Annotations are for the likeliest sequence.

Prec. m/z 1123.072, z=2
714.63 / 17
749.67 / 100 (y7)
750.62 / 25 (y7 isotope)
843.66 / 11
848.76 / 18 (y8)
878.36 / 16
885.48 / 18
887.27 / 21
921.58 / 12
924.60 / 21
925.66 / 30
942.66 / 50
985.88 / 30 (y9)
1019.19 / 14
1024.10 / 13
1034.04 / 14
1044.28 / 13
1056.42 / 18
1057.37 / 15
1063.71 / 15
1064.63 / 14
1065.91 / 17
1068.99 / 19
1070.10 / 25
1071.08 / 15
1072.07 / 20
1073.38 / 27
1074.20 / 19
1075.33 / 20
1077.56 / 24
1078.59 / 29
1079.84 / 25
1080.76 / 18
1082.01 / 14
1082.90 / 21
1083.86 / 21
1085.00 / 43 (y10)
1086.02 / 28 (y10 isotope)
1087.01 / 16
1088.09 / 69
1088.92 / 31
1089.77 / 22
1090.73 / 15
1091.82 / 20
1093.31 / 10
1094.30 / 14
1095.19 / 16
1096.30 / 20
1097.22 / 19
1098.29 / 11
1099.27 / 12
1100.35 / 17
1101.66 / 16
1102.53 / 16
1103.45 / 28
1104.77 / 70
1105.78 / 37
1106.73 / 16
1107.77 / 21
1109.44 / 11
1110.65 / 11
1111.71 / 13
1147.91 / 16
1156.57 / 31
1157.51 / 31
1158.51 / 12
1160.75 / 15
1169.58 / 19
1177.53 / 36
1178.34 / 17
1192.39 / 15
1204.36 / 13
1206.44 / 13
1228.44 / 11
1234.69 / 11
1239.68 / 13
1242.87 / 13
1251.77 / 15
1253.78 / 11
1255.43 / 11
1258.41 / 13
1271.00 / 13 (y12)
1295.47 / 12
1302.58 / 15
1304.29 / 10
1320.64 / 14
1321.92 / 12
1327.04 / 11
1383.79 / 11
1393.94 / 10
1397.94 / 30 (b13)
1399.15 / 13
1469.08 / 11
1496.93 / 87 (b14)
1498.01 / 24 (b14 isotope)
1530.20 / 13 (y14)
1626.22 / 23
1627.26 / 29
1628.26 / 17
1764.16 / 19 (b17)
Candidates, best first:
#1 SGNVDQDMQSVVHVPGLPPLR (prob. 95%)
Mods: none; Elemental formula: C96H157N29O31S; Monoisotopic mass: 2244.1321 Da; Share of listed intensity explained: 20%; Bond coverage: 7 of 20; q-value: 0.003; Measured neutral mass: 2244.129 Da; Order taken from the database: S1-D7, M8-Q9, S10-V11, P15-L17, P18-R21

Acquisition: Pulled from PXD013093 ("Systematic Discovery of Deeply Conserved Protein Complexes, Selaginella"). Sample: Selaginella moellendorffii. The sample: run type: fraction series; material: green tissue; extract: native protein extract, size exclusion chromatography; fraction: SEC fraction 26. The proteins had been digested by trypsin. Instrument for these spectra: Orbitrap Fusion Lumos. MS2 resolution: low (0.5 m/z tolerance).